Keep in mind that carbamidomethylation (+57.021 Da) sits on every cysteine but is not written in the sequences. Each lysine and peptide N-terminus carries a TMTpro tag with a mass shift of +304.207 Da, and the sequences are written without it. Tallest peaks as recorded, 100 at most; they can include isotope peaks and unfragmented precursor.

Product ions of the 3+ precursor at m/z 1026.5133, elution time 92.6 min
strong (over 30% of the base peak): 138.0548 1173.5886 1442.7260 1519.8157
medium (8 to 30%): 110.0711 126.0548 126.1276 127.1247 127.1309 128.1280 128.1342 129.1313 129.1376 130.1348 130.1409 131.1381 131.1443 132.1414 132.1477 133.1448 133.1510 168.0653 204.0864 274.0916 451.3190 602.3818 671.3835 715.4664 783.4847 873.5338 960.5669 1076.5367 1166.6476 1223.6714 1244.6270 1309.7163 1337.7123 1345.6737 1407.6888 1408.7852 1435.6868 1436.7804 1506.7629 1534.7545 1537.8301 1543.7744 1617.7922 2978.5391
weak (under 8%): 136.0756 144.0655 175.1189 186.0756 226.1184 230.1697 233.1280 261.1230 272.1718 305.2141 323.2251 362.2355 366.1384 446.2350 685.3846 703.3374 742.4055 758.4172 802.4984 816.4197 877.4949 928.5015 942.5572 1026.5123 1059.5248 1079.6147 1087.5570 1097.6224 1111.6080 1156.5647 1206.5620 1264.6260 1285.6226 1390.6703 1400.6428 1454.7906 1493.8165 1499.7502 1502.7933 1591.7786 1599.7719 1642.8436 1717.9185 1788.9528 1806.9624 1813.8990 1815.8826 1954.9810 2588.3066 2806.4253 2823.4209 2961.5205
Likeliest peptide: SPLLSASHS(ph)GNVTPTAPPYLQESSPR
Probability: 0.98
Modified residues: phosphorylation on S9 | Chemical formula: C125[13C]7H211N34[15N]2O46P | Error: -0.3 ppm | Share of listed intensity explained: 71% | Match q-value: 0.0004 | Measured neutral mass: 3076.518 Da
Annotation:
1173.59 → y10
1442.73 → y13
1436.78 → b12-H3PO4
1435.69 → b11
1337.71 → b11-H3PO4
1543.77 → y14
1617.79 → b13-H2O
127.13 → reporter ion
132.14 → reporter ion
133.15 → reporter ion
126.13 → reporter ion
129.13 → reporter ion
128.13 → reporter ion
133.14 → reporter ion
129.14 → reporter ion
128.13 → reporter ion
110.07 → Imm-H
130.14 → reporter ion
132.15 → reporter ion
131.14 → reporter ion
960.57 → b7
127.12 → reporter ion
1506.76 → a12
130.13 → reporter ion
131.14 → reporter ion
1076.54 → y9
1534.75 → b12
715.47 → b4
1244.63 → y11
1223.67 → b10-H3PO4
1537.83 → b13-H3PO4
1166.65 → b9-H3PO4
873.53 → b6
1407.69 → a11
602.38 → b3
1345.67 → y12
1156.56 → y10-NH3
816.42 → y7
136.08 → Imm-Y
802.50 → b5
1026.51 → precursor(3+)
942.56 → b7-H2O
1642.84 → y15
233.13 → int(PY-CO)
1097.62 → b8
1079.61 → b8-H2O
175.12 → y1
272.17 → y2
1813.90 → y17
1806.96 → b16-H3PO4
446.24 → y4
261.12 → int(PY)
2588.31 → y25-H3PO4
305.21 → cleaved tag
1264.63 → b9
1815.88 → b15-H2O
703.34 → y6

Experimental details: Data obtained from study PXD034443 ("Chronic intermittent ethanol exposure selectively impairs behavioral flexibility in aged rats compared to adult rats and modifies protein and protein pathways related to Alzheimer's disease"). This one is from Rattus norvegicus. The sample: material: hippocampus; time: aged (70 weeks old at start); extract: phosphopeptide enrichment; tmt mix: ethanol gavage and water gavage rats; fraction: 4. Protein digestion was performed with trypsin. MS instrument: Q Exactive HF.